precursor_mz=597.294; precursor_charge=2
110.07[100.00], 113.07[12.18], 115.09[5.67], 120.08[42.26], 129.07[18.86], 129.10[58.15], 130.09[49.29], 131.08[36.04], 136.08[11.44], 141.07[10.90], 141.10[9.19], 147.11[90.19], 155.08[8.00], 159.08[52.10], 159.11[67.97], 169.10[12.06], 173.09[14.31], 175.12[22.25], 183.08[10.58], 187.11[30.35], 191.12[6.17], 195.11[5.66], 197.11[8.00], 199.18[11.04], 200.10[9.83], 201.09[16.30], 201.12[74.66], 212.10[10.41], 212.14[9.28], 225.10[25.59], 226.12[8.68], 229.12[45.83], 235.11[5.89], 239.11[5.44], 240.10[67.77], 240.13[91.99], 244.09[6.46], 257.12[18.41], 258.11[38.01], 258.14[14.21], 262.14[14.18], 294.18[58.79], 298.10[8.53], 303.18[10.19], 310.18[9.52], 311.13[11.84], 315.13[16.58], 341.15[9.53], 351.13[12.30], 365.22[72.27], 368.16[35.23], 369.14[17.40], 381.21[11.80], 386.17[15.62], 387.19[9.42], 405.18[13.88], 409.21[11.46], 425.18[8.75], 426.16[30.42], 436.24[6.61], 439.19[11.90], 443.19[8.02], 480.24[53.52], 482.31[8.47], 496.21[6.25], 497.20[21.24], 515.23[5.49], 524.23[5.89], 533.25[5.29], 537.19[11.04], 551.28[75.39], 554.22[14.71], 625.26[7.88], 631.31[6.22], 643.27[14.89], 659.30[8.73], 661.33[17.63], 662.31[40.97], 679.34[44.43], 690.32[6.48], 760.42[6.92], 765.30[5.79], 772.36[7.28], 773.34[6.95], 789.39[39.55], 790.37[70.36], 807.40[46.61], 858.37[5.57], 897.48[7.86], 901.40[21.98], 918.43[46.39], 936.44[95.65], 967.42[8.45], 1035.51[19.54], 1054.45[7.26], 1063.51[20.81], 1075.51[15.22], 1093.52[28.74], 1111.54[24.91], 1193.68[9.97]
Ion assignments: 147.11: y1, 294.18: y2, 365.22: y3, 480.24: y4, 551.28: y5, 679.34: y6, 807.40: y7, 936.44: y8, 1035.51: y9, 159.08: b2, 258.14: b3, 387.19: b4, 129.10: y1-H2O, 130.09: y1-NH3, 661.33: y6-H2O, 662.31: y6-NH3, 789.39: y7-H2O, 790.37: y7-NH3, 918.43: y8-H2O, 141.07: b2-H2O, 240.13: b3-H2O, 131.08: a2, 159.11: int SV-CO, 169.10: int SV-H2O, 187.11: int SV, 200.10: int QA, 201.12: int VE-CO, 229.12: int VE, 240.10: int EQ-H2O, 257.12: int QQ, 258.11: int EQ, 315.13: int QAD, 368.16: int EQQ-H2O, 386.17: int EQQ, 443.19: int QQAD, 120.08: imm. F
Assignment: ASVEQQADAFK
Assignment confidence: 0.99
Lower-ranked matches: none
Elemental formula: C51H80N14O19
Explained intensity: 66%
Backbone bonds with an ion: 9 of 10
Residues the ladder does not order: A1-S2

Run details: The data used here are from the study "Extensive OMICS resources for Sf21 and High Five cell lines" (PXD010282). The study's record names Spodoptera frugiperda and Trichoplusia ni. Sample conditions: strain: Sf21; material: cells; extract: tryptic peptides, high pH reversed-phase prefractionated; method: MaxQuant Andromeda peak list, HCD FTMS. Enzyme: trypsin. Note that fragments of known charge are reported as if singly charged.